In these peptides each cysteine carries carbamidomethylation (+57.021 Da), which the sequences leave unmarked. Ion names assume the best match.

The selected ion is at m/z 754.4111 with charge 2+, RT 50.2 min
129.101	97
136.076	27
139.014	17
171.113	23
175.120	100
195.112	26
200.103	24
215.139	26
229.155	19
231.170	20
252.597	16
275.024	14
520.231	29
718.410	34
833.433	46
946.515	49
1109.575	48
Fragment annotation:
* 175.120 = y1 +R
* 718.410 = y6
* 833.433 = y7 +D
* 946.515 = y8 +I
* 1109.575 = y9 +Y
* 200.103 = internal-AQ
* 215.139 = internal-TL
* 136.076 = immonium Y
ID: KAQAYIDTLLTDR
Confidence: probable
Modifications: none; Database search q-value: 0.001; Protein match: GumN family protein (HMPREF9195_02336, A0AA87TDW6); Location: 262-274; Precursor neutral mass: 1506.808 Da

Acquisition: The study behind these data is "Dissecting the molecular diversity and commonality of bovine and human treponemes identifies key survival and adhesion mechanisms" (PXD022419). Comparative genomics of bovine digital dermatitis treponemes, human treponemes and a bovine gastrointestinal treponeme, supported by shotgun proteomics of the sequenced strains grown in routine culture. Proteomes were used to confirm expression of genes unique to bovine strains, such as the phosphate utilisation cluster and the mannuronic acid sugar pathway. The sample: material: cell pellet. The sample was digested using trypsin. For these measurements the instrument was Q Exactive.